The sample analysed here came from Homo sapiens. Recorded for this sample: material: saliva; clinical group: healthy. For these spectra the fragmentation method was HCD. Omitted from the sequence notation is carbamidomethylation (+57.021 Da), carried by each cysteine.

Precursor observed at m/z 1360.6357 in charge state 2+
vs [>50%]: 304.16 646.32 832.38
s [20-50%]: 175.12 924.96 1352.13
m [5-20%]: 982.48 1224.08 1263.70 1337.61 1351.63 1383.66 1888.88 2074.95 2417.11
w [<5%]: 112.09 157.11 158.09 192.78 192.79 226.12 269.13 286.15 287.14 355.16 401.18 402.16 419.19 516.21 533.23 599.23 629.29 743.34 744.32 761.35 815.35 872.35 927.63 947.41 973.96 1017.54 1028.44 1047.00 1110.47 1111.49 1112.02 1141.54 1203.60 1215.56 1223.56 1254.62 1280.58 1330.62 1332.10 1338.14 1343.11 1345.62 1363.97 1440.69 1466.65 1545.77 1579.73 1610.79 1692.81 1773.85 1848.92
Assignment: WSPQEEDRIIEGGIYDADLNDER
Posterior probability: 99%
PTMs: none | Calculated mass: 2719.2362 Da | Precursor mass error: +7.6 ppm | Bond coverage: 19 of 22 | Source protein: Cystatin-SA (CST2, P09228) | Location: 21-43 | Taxon: Homo sapiens | Order taken from the database: W1-S2, P3-E5
Identified fragments:
- y1, 175.12
- y2, 304.16
- y3, 419.19
- y4, 533.23
- y5, 646.32
- y6, 761.35
- y7, 832.38
- y8, 947.41
- y9, 1110.47
- y10, 1223.56
- y11, 1280.58
- y12, 1337.61
- y13, 1466.65
- y14, 1579.73
- y15, 1692.81
- y16, 1848.92
- y16++, 924.96
- y17++, 982.48
- y18++, 1047.00
- y21++, 1224.08
- b7, 872.35
- b8, 1028.44
- b9, 1141.54
- b10, 1254.62
- b11, 1383.66
- b12, 1440.69
- b14, 1610.79
- b15, 1773.85
- b16, 1888.88
- b18, 2074.95
- b21, 2417.11
- y1-H2O, 157.11
- y1-NH3, 158.09
- y2-H2O, 286.15
- y2-NH3, 287.14
- y3-H2O, 401.18
- y3-NH3, 402.16
- y4-NH3, 516.21
- y5-NH3, 629.29
- y6-H2O, 743.34
- y6-NH3, 744.32
- y7-NH3, 815.35
- y17-NH3++, 973.96
- y21-NH3++, 1215.56
- prec-H2O++, 1351.63
- prec-NH3++, 1352.13
- internal PQ, 226.12
- internal PQE, 355.16
- internal PQEED, 599.23
- immonium R-NH3, 112.09